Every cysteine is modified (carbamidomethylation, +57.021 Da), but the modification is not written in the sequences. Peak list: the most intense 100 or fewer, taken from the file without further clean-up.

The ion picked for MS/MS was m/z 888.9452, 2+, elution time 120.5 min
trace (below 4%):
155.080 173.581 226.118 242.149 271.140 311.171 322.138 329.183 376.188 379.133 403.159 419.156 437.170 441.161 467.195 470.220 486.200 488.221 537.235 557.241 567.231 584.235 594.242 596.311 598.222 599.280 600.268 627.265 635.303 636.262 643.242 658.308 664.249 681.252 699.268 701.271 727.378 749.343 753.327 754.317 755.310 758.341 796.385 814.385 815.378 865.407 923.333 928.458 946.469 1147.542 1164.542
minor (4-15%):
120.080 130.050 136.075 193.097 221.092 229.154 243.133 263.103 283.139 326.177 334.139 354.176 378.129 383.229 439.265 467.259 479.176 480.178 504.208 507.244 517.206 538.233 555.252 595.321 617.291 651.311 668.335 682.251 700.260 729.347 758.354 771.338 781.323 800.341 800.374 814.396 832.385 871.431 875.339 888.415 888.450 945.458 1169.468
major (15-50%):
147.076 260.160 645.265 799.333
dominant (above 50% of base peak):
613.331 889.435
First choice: FDASTINTISNPGAGALQ
ID confidence: 0.99
Error: +3.9 ppm; Bonds covered: 9 of 17; Protein: Gram-positive cocci surface proteins LPxTG domain-containing protein (APY09_05295, A0A0V8RS71); Position in protein: 344-361; Protein's organism: Schaalia odontolytica; Observed mass: 1775.876 Da; Termini: one end was not made by the enzyme
Ions assigned:
147.076: y1
260.160: y2
613.331: y7
727.378: y8
814.396: y9
263.103: b2
334.139: b3
635.303: b6
749.343: b7
1164.542: b11
130.050: y1-17
242.149: y2-18
243.133: y2-17
596.311: y7-17
796.385: y9-18
403.159: b4-18
504.208: b5-18
617.291: b6-18
832.385: b8-18
945.458: b9-18
1147.542: b11-17
226.118: internal-PGA
283.139: internal-PGAG
311.171: internal-TIN-18
329.183: internal-TIN
354.176: internal-PGAGA
467.259: internal-PGAGAL
120.080: Imm-F

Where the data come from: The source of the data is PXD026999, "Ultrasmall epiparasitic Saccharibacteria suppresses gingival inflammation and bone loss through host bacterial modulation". The origin of the sample is Schaalia odontolytica. Sample details: material: cell wall; medium: brain heart infusion (BHI) broth; time: 24 h growth; extract: mutanolysin-released cell wall proteins. The enzyme used for digestion was trypsin. Instrument: Orbitrap Fusion.